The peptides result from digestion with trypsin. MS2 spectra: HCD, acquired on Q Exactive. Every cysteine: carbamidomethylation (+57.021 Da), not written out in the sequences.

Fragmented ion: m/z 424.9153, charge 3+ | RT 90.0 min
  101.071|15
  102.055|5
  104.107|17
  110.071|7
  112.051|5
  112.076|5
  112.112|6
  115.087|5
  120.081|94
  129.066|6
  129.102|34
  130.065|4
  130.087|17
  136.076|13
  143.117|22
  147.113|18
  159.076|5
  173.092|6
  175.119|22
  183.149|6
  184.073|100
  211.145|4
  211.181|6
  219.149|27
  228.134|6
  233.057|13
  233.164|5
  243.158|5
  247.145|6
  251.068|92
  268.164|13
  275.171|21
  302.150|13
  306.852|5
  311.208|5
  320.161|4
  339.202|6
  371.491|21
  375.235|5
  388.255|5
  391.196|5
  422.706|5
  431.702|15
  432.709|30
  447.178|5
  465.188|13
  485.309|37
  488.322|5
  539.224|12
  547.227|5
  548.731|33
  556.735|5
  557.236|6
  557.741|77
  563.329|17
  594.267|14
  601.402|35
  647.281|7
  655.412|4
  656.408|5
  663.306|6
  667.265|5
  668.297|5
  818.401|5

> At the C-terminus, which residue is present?
K = lysine.

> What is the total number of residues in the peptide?
The peptide has 13 residues.

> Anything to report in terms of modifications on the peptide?
None.

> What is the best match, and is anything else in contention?
ATFAVQGLPLGAK - confident, 99%

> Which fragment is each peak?
ion	m/z
y1	147.113
y3	275.171
y4	388.255
y5	485.309
y5^2+	243.158
y7	655.412
b2	173.092
b3	320.161
b4	391.196
y1-H2O	129.102
y1-NH3	130.087
b3-H2O	302.150
GLP internal	268.164
PLGA internal	339.202
Imm-Q	101.071
Imm-F	120.081

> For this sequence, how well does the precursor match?
We calculate m/z 424.9152, so the error is +0.2 ppm.